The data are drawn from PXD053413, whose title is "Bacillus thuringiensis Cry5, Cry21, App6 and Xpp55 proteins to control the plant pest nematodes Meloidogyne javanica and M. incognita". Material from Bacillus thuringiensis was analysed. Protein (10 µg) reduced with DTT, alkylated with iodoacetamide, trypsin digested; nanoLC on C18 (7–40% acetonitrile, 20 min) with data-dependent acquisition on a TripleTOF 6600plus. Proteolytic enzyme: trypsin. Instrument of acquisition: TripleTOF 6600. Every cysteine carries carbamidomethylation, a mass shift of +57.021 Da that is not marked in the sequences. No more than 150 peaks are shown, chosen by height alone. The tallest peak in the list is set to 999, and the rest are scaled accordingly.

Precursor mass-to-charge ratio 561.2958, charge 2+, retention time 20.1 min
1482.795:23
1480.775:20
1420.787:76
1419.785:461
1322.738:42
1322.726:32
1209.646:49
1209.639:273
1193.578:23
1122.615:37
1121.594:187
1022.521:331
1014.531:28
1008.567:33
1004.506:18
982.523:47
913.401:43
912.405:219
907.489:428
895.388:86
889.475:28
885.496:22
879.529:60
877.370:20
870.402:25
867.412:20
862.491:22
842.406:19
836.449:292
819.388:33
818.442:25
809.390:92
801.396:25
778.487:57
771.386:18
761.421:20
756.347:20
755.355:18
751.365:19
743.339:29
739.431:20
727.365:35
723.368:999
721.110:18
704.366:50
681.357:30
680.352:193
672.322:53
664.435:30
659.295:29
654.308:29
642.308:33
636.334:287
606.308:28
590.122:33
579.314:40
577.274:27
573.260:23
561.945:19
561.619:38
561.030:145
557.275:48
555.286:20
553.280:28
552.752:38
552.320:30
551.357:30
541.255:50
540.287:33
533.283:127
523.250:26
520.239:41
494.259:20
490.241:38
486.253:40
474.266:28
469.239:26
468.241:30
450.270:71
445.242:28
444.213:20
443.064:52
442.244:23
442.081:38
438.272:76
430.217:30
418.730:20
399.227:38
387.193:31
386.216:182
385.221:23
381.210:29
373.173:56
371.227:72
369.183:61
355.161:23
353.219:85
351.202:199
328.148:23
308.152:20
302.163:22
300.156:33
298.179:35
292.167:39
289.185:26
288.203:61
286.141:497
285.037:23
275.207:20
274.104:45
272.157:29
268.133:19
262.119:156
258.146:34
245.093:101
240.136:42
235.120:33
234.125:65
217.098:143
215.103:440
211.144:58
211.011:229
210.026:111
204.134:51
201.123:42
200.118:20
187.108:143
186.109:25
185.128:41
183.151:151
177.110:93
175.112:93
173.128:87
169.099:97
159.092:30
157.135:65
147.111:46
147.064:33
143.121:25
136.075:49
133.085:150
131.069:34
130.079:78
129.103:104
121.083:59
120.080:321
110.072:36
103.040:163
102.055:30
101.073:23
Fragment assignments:
* 147.111 = y(1) +K
* 204.134 = y(2) +G
* 351.202 = y(3) +F
* 450.270 = y(4) +V
* 579.314 = y(5) +E
* 636.334 = y(6) +G
* 723.368 = y(7) +S
* 836.449 = y(8) +L
* 418.730 = y(8)^2
* 907.489 = y(9) +A
* 1022.521 = y(10) +D
* 215.103 = b(2) +VD
* 286.141 = b(3) +A
* 399.227 = b(4) +L
* 486.253 = b(5) +S
* 672.322 = b(7) +GE
* 771.386 = b(8) +V
* 129.103 = y(1)-18
* 818.442 = y(8)-18
* 889.475 = y(9)-18
* 445.242 = y(9)-18^2
* 1004.506 = y(10)-18
* 268.133 = b(3)-18
* 381.210 = b(4)-18
* 468.241 = b(5)-18
* 654.308 = b(7)-18
* 187.108 = a(2)
* 258.146 = a(3)
* 371.227 = a(4)
* 157.135 = internal-AL-28
* 173.128 = internal-LS-28
* 185.128 = internal-AL
* 201.123 = internal-LS
* 274.104 = internal-SGE
* 300.156 = internal-DAL
* 373.173 = internal-SGEV
* 102.055 = Imm-E
* 120.080 = Imm-F
* 121.083 = Imm-F+i
Top candidate: VDALSGEVFGK
Probability: 0.99
Modified residues: none | Elemental formula: C50H80N12O17 | Calculated monoisotopic mass: 1120.5764 Da | Precursor mass error: +0.5 ppm | Explained intensity: 44% | Cleavages seen: 10 of 10 | Neutral mass: 1120.577 Da | Residues whose order the peaks leave open: none